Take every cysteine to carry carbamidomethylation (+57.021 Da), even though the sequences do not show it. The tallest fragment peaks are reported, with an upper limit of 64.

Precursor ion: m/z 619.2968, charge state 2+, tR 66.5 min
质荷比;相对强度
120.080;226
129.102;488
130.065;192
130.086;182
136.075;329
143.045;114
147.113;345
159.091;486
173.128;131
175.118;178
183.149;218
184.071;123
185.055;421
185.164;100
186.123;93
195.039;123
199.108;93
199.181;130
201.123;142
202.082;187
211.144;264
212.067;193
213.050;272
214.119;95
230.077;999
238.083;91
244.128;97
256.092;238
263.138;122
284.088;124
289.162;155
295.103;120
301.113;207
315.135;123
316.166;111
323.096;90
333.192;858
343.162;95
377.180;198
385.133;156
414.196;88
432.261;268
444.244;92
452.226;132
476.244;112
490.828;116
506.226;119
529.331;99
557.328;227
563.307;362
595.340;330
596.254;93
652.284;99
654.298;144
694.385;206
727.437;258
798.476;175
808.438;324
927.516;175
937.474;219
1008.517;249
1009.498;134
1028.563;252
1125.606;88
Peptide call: DNAENVYVWK
Match confidence: 0.99
Mods: none
Share of listed intensity explained: 52%
Bond coverage: 7 of 9
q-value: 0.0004
Source protein: Platelet glycoprotein Ib alpha chain (GP1BA, P07359)
Location: 238-247
Taxon: Homo sapiens
Measured neutral mass: 1236.579 Da
Termini: one end was not made by the enzyme
Interpreted peaks: y1-H2O+ = 129.102; y1-NH3+ = 130.086; immonium Y = 136.075; y1+ = 147.113; immonium W = 159.091; internal NV-CO = 186.123; a2+ = 202.082; b2-H2O+ = 212.067; b2-NH3+ = 213.050; internal NV = 214.119; b2+ = 230.077; internal VY = 263.138; b3-NH3+ = 284.088; b3+ = 301.113; y2-NH3+ = 316.166; y2+ = 333.192; internal ENV = 343.162; internal NVY = 377.180; internal AENV = 414.196; y3+ = 432.261; internal ENVY = 506.226; y5+ = 694.385; y6+ = 808.438; y7+ = 937.474; y8+ = 1008.517

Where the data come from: The biological source of the sample is Homo sapiens. Sample conditions: material: L-PRF conditioned medium; extract: conditioned medium, 3 kDa ultrafiltration. Enzymatic digestion was performed using trypsin. The peptide ions were fragmented by HCD; the mass spectrometer was LTQ Orbitrap Elite.